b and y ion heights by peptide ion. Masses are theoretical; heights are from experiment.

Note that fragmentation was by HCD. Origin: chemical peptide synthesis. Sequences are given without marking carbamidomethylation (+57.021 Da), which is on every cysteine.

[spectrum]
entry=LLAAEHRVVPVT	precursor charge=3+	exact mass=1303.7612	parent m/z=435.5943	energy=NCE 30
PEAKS
[110.071,60] = imm H
[120.066,497] = y1
[219.134,33] = y2
[227.175,274] = b2
[298.213,79] = b3
[316.187,146] = y3
[369.250,14] = b4
[396.230,245] = b7++
[445.764,452] = b8++
[495.298,999] = b9++
[504.285,16] = y9++
[539.804,57] = y10++
[543.825,118] = b10++
[593.359,57] = b11++
[596.346,29] = y11++
[635.351,15] = b6
[791.452,22] = b7
[807.484,23] = y7
[890.521,26] = b8
[936.526,15] = y8
[989.589,98] = b9

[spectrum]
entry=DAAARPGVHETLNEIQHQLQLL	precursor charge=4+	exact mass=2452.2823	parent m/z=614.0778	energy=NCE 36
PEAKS
[132.102,999] = y1
[187.071,167] = b2
[245.186,512] = y2
[258.108,90] = b3
[438.228,315] = b9++
[485.247,109] = b5
[502.749,352] = b10++
[553.273,367] = b11++
[561.319,73] = y9++
[609.815,208] = b12++
[656.661,911] = b18+++
[666.836,292] = b13++
[694.356,373] = b19+++
[731.358,699] = b14++
[737.042,165] = b20+++
[738.389,377] = b8
[787.900,120] = b15++
[851.929,166] = b16++
[920.458,86] = b17++
[984.488,98] = b18++
[1041.030,81] = b19++

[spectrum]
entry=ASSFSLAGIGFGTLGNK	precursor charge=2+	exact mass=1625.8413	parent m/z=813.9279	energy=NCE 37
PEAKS
[147.113,132] = y1
[159.076,189] = b2
[246.108,92] = b3
[261.156,232] = y2
[318.177,658] = y3
[393.177,30] = b4
[431.261,532] = y4
[480.209,23] = b5
[532.309,252] = y5
[589.330,582] = y6
[593.293,23] = b6
[736.399,295] = y7
[793.420,999] = y8
[906.504,196] = y9
[963.526,698] = y10
[1034.563,608] = y11
[1147.647,150] = y12
[1234.679,150] = y13

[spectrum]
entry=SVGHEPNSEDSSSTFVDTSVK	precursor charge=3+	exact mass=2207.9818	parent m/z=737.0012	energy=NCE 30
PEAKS
[147.113,227] = y1
[187.108,192] = b2
[246.181,69] = y2
[333.213,93] = y3
[381.188,95] = b4
[404.683,80] = b8++
[434.261,363] = y4
[469.204,69] = b9++
[510.231,757] = b5
[526.718,433] = b10++
[549.288,485] = y5
[570.234,102] = b11++
[648.356,836] = y6
[721.326,256] = b7
[795.425,999] = y7
[808.358,230] = b8
[896.472,848] = y8
[937.401,232] = b9
[983.504,705] = y9
[1052.428,212] = b10
[1070.536,408] = y10
[1157.568,266] = y11
[1272.595,237] = y12

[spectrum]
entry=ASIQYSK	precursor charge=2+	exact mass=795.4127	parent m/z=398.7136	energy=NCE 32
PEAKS
[147.113,434] = y1
[159.076,414] = b2
[234.145,646] = y2
[319.679,97] = y5++
[397.208,999] = y3
[525.267,784] = y4
[638.351,606] = y5
[725.383,602] = y6

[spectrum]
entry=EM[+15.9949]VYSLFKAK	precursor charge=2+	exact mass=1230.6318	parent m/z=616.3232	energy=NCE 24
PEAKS
[147.113,131] = y1
[218.150,191] = y2
[277.085,534] = b2
[346.245,153] = y3
[376.154,289] = b3
[428.750,82] = y7++
[478.284,95] = y8++
[493.313,223] = y4
[539.217,59] = b4
[551.802,218] = y9++
[606.397,205] = y5
[693.429,679] = y6
[739.333,24] = b6
[856.493,999] = y7
[886.401,25] = b7
[955.561,847] = y8
[1085.534,115] = b9

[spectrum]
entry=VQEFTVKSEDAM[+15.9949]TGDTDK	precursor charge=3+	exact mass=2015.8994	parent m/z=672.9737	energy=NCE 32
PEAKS
[147.113,161] = y1
[228.134,755] = b2
[262.140,43] = y2
[357.177,153] = b3
[363.187,231] = y3
[535.236,155] = y5
[636.284,326] = y6
[657.280,217] = y12++
[706.814,165] = y13++
[757.338,260] = y14++
[783.319,65] = y7
[830.872,426] = y15++
[854.356,275] = y8
[895.393,999] = y16++
[959.423,64] = y17++
[969.383,68] = y9
[1098.426,56] = y10
[1185.458,339] = y11
[1313.553,177] = y12

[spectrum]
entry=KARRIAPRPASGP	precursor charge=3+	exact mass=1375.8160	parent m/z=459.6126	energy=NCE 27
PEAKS
[116.071,999] = y1
[173.092,908] = y2
[256.674,712] = b4++
[260.124,135] = y3
[313.216,145] = b5++
[348.735,249] = b6++
[428.214,149] = y5
[475.312,228] = b8++
[511.299,188] = y10++
[559.357,72] = b10++
[631.384,138] = b12++
[681.368,291] = y7
[752.405,143] = y8
[865.489,250] = y9

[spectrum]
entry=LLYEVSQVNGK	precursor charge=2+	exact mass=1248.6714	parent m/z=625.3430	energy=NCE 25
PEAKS
[147.113,48] = y1
[204.134,44] = y2
[227.175,519] = b2
[318.177,146] = y3
[390.239,124] = b3
[417.246,40] = y4
[512.259,328] = y9++
[519.281,158] = b4
[545.304,93] = y5
[618.350,35] = b5
[632.336,498] = y6
[731.405,535] = y7
[860.447,478] = y8
[1023.511,999] = y9
[1136.595,58] = y10

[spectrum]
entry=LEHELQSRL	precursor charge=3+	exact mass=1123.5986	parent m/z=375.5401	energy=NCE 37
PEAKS
[132.102,121] = y1
[243.134,48] = b2
[288.203,105] = y2
[375.235,964] = y3
[380.193,644] = b3
[441.743,110] = y7++
[497.259,16] = b8++
[503.294,999] = y4
[509.235,257] = b4
[616.378,569] = y5
[622.320,20] = b5
[745.420,697] = y6
[882.479,22] = y7